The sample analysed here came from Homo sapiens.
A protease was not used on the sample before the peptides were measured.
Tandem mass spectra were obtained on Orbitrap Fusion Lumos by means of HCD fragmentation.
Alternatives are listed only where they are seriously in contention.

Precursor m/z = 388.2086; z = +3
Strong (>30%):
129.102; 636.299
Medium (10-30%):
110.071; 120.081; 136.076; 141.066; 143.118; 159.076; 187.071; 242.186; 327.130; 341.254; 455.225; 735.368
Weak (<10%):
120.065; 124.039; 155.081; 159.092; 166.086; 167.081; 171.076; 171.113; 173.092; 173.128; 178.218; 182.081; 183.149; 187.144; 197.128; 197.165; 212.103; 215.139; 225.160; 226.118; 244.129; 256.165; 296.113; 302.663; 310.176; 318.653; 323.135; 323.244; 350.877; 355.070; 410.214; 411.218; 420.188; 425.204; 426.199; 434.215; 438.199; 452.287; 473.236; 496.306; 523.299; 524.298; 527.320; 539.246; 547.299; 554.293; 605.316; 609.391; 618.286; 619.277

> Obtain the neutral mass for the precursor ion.
1161.604 Da, the result of (m/z minus 1.00728) times 3.

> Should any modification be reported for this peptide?
Nope.

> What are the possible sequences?
* GELKVPNDKY | 0.99

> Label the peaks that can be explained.
136.076 → Y immonium
159.076 → a2
182.081 → y1
187.071 → b2
310.176 → y2
318.653 → y5++
327.130 → int. PND
341.254 → int. LKV
425.204 → y3
426.199 → int. VPND
455.225 → int. PNDK
527.320 → b5
539.246 → y4
618.286 → y5-H2O
619.277 → y5-NH3
636.299 → y5
735.368 → y6